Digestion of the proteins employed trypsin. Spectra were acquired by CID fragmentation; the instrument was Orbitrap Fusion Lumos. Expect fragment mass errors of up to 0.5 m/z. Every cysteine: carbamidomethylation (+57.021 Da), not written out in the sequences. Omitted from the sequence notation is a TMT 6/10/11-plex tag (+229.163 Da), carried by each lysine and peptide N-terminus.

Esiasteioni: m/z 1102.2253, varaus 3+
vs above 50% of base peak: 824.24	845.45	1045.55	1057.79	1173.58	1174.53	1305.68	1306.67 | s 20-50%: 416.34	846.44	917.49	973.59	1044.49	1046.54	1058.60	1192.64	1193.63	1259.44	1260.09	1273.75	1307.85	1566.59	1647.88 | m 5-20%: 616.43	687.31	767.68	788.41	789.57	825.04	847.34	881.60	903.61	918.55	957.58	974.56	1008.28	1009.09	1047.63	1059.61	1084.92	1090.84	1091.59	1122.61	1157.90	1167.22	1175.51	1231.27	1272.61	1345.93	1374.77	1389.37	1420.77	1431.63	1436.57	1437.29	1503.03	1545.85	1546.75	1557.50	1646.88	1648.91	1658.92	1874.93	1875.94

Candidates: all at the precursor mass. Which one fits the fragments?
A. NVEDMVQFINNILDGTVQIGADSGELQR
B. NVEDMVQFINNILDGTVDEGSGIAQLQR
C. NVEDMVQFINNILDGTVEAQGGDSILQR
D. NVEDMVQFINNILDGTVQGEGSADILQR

The answer is C, NVEDMVQFINNILDGTVEAQGGDSILQR. Matches among the b and y ions: 13 for A, 14 for B, 18 for C and 13 for D.

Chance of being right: 0.99
Explained peaks: y3 (416.34), y5 (616.43), b4 (687.31), y7 (788.41), y7 isotope (789.57), y8 (845.45), y8 isotope (846.44), b6 (917.49), b6 isotope (918.55), b15-H2O++ (957.58), y9 (973.59), y9 isotope (974.56), y10 (1044.49), b7 (1045.55), b7 isotope (1046.54), y11 (1173.58), y11 isotope (1174.53), b8 (1192.64), b21++ (1259.44), y12 (1272.61), b9 (1305.68), b9 isotope (1306.67), y26++ (1431.63), y15 (1545.85), y15 isotope (1546.75), b12 (1646.88), y16 (1658.92), b14 (1874.93), b14 isotope (1875.94)